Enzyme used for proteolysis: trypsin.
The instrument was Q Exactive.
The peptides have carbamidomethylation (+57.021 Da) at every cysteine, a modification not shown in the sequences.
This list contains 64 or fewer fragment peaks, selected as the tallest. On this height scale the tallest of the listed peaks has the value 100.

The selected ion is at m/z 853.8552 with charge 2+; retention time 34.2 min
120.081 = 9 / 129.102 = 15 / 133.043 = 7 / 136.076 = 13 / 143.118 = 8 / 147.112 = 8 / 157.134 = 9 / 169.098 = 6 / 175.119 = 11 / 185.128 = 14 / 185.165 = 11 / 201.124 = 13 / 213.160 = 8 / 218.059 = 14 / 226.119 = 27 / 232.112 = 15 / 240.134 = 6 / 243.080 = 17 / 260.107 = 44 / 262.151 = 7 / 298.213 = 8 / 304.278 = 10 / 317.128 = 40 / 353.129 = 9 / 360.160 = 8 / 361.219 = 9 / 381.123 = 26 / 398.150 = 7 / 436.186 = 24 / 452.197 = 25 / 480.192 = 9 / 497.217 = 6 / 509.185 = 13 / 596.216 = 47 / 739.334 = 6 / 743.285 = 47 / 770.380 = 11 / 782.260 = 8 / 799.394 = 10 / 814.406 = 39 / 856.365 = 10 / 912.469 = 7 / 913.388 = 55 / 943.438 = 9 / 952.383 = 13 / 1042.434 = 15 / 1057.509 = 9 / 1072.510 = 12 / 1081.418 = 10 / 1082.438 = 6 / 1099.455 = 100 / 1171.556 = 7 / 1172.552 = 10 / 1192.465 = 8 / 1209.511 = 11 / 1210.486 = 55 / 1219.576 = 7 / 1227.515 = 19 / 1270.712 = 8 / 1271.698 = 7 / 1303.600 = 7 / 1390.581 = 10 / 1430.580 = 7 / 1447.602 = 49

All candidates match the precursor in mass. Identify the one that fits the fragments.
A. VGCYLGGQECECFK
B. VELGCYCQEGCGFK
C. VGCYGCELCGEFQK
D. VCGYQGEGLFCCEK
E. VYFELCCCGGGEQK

D fits best. Ion types: b and y; matched: 6 for A, 1 for B, 5 for C, 14 for D and 1 for E.

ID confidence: high, 99%
Fragment matches: 120.08: F immonium; 129.10: y1-H2O; 133.04: C(cam) immonium; 136.08: Y immonium; 147.11: y1; 218.06: internal CG; 232.11: a2; 260.11: b2; 317.13: b3; 381.12: internal CGY; 436.19: y3; 452.20: a4; 480.19: b4; 509.19: internal CGYQ; 596.22: y4; 743.29: y5; 856.37: y6; 913.39: y7; 1042.43: y8; 1082.44: y9-NH3; 1099.46: y9; 1209.51: y10-H2O; 1210.49: y10-NH3; 1227.52: y10; 1390.58: y11; 1430.58: y12-NH3; 1447.60: y12